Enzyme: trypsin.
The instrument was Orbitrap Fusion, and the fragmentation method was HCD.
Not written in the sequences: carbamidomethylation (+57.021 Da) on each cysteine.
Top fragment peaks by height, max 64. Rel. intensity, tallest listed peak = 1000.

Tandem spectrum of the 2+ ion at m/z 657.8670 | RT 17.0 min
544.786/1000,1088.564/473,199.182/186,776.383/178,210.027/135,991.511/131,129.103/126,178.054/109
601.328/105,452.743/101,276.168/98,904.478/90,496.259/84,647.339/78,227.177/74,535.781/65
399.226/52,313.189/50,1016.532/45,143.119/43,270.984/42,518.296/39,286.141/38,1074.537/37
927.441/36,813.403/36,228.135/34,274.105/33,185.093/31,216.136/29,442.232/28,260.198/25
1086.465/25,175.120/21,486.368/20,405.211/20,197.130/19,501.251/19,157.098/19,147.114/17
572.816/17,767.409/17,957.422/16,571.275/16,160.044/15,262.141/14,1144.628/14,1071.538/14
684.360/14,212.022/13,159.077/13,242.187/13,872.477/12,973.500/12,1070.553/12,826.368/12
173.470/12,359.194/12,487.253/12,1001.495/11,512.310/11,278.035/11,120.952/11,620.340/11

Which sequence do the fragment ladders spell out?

For the precursor at m/z 657.8670 in charge state 2+, the neutral mass is 1313.719 Da.

From the C-terminus, the y series, with water plus one proton (19.018) as its origin:
y1 175.120: +156.102 = R
y2 276.168: +101.048 = T
y3 405.211: +129.043 = E
y4 518.296: +113.085 = L/I
y5 647.339: +129.043 = E
y6 776.383: +129.044 = E
y7 904.478: +128.095 = K
y8 991.511: +87.033 = S
y9 1088.564: +97.053 = P
MH+ minus the last y ion: 226.16 = maybe L/I + L/I

Together the steps give [226.16 Da]PSKEELETR, with each open stretch written as its mass. Each L may be isoleucine.

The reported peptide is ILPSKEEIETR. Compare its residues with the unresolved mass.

IL accounts for the 226.16 gap (calc. 226.168).
The peptide's calculated mass is 1313.719 Da.

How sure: secure
Assignments: y1 175.120, y2 276.168, y3 405.211, y4 518.296, y5 647.339, y6 776.383, y7 904.478, y7^2 452.743, y8 991.511, y8^2 496.259, y9 1088.564, y9^2 544.786, y10^2 601.328, b2 227.177, b7^2 399.226, y8-H2O 973.500, y8-H2O^2 487.253, y9-H2O 1070.553, y9-NH3 1071.538, y9-H2O^2 535.781, a2 199.182, PS-CO internal 157.098, PS internal 185.093, SK internal 216.136, PSK internal 313.189, PSKE internal 442.232, PSKEE internal 571.275, PSKEEI internal 684.360